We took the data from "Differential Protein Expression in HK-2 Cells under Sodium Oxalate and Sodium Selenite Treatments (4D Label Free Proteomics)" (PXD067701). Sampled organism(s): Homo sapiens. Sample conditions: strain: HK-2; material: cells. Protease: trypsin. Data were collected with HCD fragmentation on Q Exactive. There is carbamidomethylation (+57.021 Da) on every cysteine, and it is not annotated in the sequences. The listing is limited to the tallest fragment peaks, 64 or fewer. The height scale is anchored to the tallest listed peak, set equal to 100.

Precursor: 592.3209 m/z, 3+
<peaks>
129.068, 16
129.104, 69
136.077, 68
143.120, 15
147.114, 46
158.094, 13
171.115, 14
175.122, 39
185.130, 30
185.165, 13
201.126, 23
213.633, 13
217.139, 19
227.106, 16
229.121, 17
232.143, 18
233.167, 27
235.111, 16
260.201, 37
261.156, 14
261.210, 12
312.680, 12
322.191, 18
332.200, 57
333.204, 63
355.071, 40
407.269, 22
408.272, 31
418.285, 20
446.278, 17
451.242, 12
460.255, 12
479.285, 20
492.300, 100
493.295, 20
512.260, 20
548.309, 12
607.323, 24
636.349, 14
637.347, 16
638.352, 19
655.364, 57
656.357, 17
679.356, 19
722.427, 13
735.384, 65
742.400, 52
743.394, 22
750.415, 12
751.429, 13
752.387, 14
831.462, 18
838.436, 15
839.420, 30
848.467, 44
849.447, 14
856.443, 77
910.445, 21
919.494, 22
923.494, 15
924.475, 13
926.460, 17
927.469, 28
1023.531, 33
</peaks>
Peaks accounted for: 129.068 [b2], 136.077 [imm Y], 143.120 [int. AV-CO], 158.094 [y1-NH3], 171.115 [int. AV], 175.122 [y1], 185.130 [int. LA], 201.126 [int. VE-CO], 229.121 [int. VE], 322.191 [y2], 451.242 [b9-H2O²⁺], 460.255 [b9²⁺], 492.300 [y4], 512.260 [y9-NH3²⁺], 607.323 [b6], 655.364 [y5], 735.384 [b7], 742.400 [y6], 831.462 [b8-NH3], 838.436 [y7-H2O], 839.420 [y7-NH3], 848.467 [b8], 856.443 [y7], 910.445 [y8-NH3], 919.494 [b9], 927.469 [y8], 1023.531 [y9-NH3]
Peptide candidates:
- GAVEHLQLANSYGLFR 0.99
PTMs: none
Matched intensity: 51%
Bonds covered: 10 of 15
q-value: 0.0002
Measured neutral mass: 1773.941 Da
Peptide ends: one end was not made by the enzyme
Residues whose order the peaks leave open: G1-A2, V3-L6, G13-L14